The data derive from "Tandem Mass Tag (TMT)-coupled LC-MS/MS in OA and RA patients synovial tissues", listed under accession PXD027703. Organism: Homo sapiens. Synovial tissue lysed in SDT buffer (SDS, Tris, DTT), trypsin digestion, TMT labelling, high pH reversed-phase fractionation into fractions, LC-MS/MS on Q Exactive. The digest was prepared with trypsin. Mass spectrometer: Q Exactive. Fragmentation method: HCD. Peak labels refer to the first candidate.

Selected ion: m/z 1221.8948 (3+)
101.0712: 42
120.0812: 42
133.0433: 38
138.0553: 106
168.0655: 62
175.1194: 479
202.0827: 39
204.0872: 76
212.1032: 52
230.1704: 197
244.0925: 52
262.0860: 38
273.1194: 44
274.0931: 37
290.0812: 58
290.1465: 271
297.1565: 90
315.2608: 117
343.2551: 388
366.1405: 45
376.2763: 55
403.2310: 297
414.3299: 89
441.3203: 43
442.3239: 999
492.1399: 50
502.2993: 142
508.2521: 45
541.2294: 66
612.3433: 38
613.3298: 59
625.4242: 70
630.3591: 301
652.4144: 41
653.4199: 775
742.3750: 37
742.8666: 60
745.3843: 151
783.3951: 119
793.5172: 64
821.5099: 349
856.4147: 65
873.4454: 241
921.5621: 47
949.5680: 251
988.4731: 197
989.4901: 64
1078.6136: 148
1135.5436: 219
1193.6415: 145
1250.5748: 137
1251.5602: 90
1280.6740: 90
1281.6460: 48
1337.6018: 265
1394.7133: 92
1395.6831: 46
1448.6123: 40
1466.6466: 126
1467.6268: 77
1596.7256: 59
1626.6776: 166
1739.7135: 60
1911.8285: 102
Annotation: 175.1194 [y1 +R], 290.1465 [y2 +D], 403.2310 [y3 +I], 502.2993 [y4 +V], 630.3591 [y5 +Q], 745.3843 [y6 +D], 873.4454 [y7 +Q], 988.4731 [y8 +D], 1135.5436 [y9 +F], 1250.5748 [y10 +D], 1337.6018 [y11 +S], 1466.6466 [y12 +E], 1626.6776 [y13 +C[Carbamidomethyl]], 343.2551 [b1 +[TMT6plex]-L], 442.3239 [b2 +V], 653.4199 [b4 +PN], 821.5099 [b6 +PA], 949.5680 [b7 +Q], 1078.6136 [b8 +E], 1193.6415 [b9 +D], 1280.6740 [b10 +S], 1394.7133 [b11 +N], 273.1194 [y2-NH3], 612.3433 [y5-H2O], 613.3298 [y5-NH3], 856.4147 [y7-NH3], 315.2608 [a1], 414.3299 [a2], 625.4242 [a4], 793.5172 [a6], 202.0827 [SN internal], 212.1032 [PN internal], 244.0925 [DQ internal], 262.0860 [C[Carbamidomethyl]E-CO internal], 290.0812 [C[Carbamidomethyl]E internal], 297.1565 [PAQ internal], 492.1399 [C[Carbamidomethyl]ESD internal], 508.2521 [PNPAQ internal], 541.2294 [PAQED internal], 101.0712 [immonium Q], 120.0812 [immonium F], 133.0433 [immonium C(cam)], 230.1704 [cleaved tag]
Match: [TMT6plex]-LVPNPAQEDSNSDGVGDIC[Carbamidomethyl]ESDFDQDQVIDR (0.99)
Modifications: a TMT 6/10/11-plex tag on the N-terminus and carbamidomethylation on C19
Precursor mass error: +3.9 ppm
Intensity explained: 85%
Backbone bonds with an ion: 22 of 30
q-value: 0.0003
Protein: Thrombospondin-4 (THBS4, P35443)
Location: 685-715
Precursor neutral mass: 3662.663 Da
Order not shown by the fragments: P3-N4, P5-A6, S12-I18